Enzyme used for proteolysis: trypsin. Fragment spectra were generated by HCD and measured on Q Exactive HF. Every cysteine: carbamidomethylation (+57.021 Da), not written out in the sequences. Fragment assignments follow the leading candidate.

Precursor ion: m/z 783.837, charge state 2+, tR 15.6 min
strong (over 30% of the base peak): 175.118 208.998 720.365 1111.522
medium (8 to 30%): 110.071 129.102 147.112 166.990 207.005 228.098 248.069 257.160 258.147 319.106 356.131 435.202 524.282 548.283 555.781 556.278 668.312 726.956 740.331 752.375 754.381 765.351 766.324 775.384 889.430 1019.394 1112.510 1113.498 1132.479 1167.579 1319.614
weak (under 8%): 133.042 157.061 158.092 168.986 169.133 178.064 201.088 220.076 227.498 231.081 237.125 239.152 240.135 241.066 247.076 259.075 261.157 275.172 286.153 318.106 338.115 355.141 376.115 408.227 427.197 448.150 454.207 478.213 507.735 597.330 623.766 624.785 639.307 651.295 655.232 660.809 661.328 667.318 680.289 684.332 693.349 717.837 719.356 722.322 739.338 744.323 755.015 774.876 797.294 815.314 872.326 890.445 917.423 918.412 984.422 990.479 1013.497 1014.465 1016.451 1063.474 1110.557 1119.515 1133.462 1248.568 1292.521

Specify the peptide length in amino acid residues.
Its length is 13 residues.

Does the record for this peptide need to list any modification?
No modification to report.

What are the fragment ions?
147.112 → y1+ +K
275.172 → y2+ +Q
435.202 → y3+ +C
548.283 → y4+ +I
752.375 → y6+ +GF
889.430 → y7+ +H
990.479 → y8+ +T
1119.515 → y9+ +E
1248.568 → y10+ +E
624.785 → y10++
1319.614 → y11+ +A
740.331 → y12++ +C
248.069 → b2+ +SC
319.106 → b3+ +A
448.150 → b4+ +E
815.314 → b7+ +ETH
872.326 → b8+ +G
1019.394 → b9+ +F
1132.479 → b10+ +I
1292.521 → b11+ +C
129.102 → y1-H2O+
257.160 → y2-H2O+
258.147 → y2-NH3+
651.295 → y11-H2O++
797.294 → b7-H2O+
220.076 → a2+
478.213 → GFIC internal
110.071 → immonium H
133.042 → immonium C(cam)

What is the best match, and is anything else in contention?
SCAEETHGFICQK - firm